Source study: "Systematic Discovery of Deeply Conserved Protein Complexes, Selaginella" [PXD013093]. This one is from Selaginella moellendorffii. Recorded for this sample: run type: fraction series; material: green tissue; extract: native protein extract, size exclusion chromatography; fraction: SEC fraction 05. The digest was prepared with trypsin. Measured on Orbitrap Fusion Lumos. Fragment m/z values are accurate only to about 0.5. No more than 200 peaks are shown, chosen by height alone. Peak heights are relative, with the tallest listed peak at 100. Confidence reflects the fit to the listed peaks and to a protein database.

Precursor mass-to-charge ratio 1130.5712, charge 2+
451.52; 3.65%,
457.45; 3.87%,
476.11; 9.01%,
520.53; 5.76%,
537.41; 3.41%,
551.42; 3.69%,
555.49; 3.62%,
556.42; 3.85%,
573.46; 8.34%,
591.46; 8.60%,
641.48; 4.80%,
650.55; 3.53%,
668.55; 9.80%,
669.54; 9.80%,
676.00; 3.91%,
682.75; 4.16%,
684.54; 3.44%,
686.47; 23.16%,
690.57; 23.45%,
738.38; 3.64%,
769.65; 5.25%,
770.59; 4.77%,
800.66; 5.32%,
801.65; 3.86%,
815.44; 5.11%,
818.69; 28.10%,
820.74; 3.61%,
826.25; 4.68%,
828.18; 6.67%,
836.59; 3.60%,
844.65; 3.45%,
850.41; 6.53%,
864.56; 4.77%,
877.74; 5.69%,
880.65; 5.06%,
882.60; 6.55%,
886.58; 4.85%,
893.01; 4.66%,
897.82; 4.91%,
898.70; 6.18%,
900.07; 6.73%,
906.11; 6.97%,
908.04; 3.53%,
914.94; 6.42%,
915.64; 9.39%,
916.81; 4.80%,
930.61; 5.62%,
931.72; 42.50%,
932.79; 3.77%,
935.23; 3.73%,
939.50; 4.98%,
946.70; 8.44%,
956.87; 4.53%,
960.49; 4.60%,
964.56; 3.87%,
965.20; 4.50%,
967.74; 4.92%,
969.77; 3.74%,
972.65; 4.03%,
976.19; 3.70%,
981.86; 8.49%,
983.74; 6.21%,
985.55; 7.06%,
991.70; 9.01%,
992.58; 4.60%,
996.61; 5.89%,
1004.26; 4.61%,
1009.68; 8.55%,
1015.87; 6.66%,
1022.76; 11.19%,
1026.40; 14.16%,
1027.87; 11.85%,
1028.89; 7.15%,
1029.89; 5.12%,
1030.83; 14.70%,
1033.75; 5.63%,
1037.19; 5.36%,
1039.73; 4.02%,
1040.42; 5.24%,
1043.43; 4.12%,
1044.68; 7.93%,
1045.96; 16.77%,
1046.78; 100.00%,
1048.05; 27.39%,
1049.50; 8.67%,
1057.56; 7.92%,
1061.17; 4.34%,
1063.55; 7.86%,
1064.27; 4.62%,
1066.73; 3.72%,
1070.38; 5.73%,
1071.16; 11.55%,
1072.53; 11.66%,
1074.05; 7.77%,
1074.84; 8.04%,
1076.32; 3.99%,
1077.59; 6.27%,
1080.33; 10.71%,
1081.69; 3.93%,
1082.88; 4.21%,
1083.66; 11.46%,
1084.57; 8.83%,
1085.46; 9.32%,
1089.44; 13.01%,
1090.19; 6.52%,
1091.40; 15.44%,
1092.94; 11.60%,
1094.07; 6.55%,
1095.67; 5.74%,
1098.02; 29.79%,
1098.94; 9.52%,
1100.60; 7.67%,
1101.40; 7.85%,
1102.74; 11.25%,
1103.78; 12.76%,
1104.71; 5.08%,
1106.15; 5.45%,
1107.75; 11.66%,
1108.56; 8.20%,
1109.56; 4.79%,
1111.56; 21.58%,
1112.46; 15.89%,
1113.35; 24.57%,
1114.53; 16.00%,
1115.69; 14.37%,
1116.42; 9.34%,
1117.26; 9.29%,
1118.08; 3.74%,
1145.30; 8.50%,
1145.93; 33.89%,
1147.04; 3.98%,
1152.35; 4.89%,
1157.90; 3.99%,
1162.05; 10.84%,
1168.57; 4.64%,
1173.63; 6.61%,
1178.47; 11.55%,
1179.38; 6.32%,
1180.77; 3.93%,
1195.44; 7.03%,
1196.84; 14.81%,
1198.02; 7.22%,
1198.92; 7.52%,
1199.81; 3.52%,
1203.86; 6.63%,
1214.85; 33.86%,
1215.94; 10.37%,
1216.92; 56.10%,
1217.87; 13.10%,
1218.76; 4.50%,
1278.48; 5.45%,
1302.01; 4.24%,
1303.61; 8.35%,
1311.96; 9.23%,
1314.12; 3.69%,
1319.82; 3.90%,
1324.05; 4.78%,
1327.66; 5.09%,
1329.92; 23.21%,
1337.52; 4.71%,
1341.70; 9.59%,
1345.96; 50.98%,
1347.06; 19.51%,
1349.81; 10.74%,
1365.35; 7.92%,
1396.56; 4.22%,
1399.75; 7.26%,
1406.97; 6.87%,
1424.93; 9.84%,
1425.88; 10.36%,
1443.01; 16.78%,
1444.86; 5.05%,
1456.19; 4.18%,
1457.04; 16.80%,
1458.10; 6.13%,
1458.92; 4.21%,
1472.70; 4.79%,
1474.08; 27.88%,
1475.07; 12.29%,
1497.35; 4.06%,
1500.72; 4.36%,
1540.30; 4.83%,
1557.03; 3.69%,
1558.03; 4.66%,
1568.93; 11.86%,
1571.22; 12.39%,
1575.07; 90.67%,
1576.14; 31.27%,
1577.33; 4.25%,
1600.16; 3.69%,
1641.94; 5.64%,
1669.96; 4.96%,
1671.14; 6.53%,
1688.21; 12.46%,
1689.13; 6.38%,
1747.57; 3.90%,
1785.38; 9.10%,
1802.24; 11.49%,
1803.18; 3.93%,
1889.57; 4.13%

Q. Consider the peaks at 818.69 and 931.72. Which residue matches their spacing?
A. They sit 113.03 apart, and that matches leucine or isoleucine (L/I) (residue mass 113.08).

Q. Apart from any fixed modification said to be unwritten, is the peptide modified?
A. None.

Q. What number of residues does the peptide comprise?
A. Length: 22 residues.

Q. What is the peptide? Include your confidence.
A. LGGGSSNITQEAVDLQVDETVK
Assignment confidence: 99%
Not ruled out: none found

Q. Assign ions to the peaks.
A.
- 591.46: y5
- 690.57: y6
- 818.69: y7
- 931.72: y8
- 1046.78: y9
- 1145.93: y10
- 1216.92: y11
- 1345.96: y12
- 1474.08: y13
- 1575.07: y14
- 1688.21: y15
- 1802.24: y16
- 1045.96: y20^2
- 573.46: b7
- 686.47: b8
- 915.64: b10
- 1044.68: b11
- 1214.85: b13
- 1329.92: b14
- 1443.01: b15
- 800.66: y7-18
- 1198.92: y11-18
- 1557.03: y14-18
- 1558.03: y14-17
- 1671.14: y15-17
- 555.49: b7-18
- 556.42: b7-17
- 668.55: b8-18
- 669.54: b8-17
- 769.65: b9-18
- 898.70: b10-17
- 1196.84: b13-18
- 1311.96: b14-18
- 1424.93: b15-18
- 1425.88: b15-17
- 916.81: b10+i
- 932.79: y8+i
- 1147.04: y10+i
- 1198.02: b13-18+i
- 1215.94: b13+i
- 1217.87: y11+i
- 1347.06: y12+i
- 1475.07: y13+i
- 1576.14: y14+i
- 1689.13: y15+i
- 1803.18: y16+i

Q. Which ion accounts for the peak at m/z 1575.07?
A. Peak at m/z 1575.07, assigned y14: the last 14 residues (TQEAVDLQVDETVK), charge 1+.

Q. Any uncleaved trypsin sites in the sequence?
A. No, none.

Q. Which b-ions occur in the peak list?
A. b7, b8, b10, b11, b13, b14 and b15.